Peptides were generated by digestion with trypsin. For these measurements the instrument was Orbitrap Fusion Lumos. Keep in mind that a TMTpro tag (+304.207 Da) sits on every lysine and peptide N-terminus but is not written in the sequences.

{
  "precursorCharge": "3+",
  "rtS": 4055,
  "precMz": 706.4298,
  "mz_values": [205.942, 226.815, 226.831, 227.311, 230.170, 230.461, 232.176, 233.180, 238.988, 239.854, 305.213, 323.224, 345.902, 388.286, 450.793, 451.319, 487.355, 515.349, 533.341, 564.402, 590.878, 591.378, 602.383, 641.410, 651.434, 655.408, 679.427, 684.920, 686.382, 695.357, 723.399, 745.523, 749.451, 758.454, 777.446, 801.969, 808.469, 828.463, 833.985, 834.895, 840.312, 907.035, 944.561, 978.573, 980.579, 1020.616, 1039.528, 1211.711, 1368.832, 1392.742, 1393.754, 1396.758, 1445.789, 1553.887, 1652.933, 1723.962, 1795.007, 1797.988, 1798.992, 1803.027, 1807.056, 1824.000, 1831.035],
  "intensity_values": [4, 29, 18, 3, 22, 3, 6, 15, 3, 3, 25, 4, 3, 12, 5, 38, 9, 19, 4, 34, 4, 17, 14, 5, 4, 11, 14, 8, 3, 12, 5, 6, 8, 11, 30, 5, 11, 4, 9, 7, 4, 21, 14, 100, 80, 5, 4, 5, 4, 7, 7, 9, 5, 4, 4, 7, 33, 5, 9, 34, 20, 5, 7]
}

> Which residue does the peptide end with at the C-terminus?
Residue: lysine (K).

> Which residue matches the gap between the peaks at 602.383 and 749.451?
The interval measures 147.068 and matches phenylalanine (F), residue mass 147.068.

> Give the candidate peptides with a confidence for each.
PLSFKQEDIK, 99%

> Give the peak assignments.
451.319 -> y1 | 564.402 -> y2 | 679.427 -> y3 | 808.469 -> y4 | 1368.832 -> y6 | 684.920 -> y6^2+ | 758.454 -> y7^2+ | 801.969 -> y8^2+ | 515.349 -> b2 | 602.383 -> b3 | 749.451 -> b4 | 591.378 -> b5^2+ | 655.408 -> b6^2+ | 1553.887 -> b8 | 777.446 -> b8^2+ | 833.985 -> b9^2+ | 487.355 -> a2 | 305.213 -> intact tag